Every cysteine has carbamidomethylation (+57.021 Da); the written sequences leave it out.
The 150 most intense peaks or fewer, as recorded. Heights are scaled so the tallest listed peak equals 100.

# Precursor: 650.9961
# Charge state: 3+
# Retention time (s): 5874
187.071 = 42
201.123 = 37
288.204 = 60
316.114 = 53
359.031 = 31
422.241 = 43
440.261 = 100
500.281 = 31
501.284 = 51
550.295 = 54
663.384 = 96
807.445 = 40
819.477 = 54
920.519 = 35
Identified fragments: 422.241 = y4, 550.295 = y6 +GA, 663.384 = y7 +L, 819.477 = y9 +GV, 920.519 = y10 +T, 187.071 = b2 +AD, 316.114 = b3 +E, 201.123 = y2-NH3
Possible identities:
1. ADEAAASATTAATGVLGAGFAK | strong
Precursor error: -1.5 ppm
Backbone bonds with an ion: 7 of 21
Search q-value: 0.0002
Observed mass: 1949.966 Da
Residues whose order the peaks leave open: A1-D2, A4-A12, G14-V15, G17-A18, G19-K22

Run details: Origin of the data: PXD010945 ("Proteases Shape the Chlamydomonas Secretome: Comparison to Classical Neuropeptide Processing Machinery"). Sample source (organism): Chlamydomonas reinhardtii. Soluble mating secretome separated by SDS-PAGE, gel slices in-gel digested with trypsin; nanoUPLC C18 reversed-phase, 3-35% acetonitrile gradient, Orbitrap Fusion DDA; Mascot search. Recorded for this sample: material: soluble secretome of mating gametes; extract: SDS-PAGE gel slice, tryptic digest. The digest was prepared with trypsin. Analysis was carried out on Orbitrap Fusion.